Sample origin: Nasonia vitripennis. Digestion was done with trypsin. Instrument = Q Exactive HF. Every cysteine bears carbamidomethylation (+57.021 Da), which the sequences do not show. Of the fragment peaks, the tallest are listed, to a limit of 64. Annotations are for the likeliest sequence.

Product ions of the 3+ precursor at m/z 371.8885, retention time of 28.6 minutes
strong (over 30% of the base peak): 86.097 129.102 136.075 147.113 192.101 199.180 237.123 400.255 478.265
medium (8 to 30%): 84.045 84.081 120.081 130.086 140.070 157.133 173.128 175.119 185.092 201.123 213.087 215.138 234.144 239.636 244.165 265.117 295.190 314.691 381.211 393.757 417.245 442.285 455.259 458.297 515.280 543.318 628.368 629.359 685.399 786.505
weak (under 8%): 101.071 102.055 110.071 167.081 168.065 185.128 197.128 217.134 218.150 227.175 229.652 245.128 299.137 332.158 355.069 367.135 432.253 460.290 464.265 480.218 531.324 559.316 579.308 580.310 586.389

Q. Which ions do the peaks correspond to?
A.
y1: 147.113
y4: 458.297
y4(2+): 229.652
y5: 586.389
y7: 786.505
y7(2+): 393.757
y8(2+): 442.285
y8(3+): 295.190
y1-H2O: 129.102
y1-NH3: 130.086
b2-H2O: 213.087
a1: 102.055
immonium E-H2O: 84.045
immonium K-NH3: 84.081
immonium L/I: 86.097

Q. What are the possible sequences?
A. ETPSLKPTLK [very high]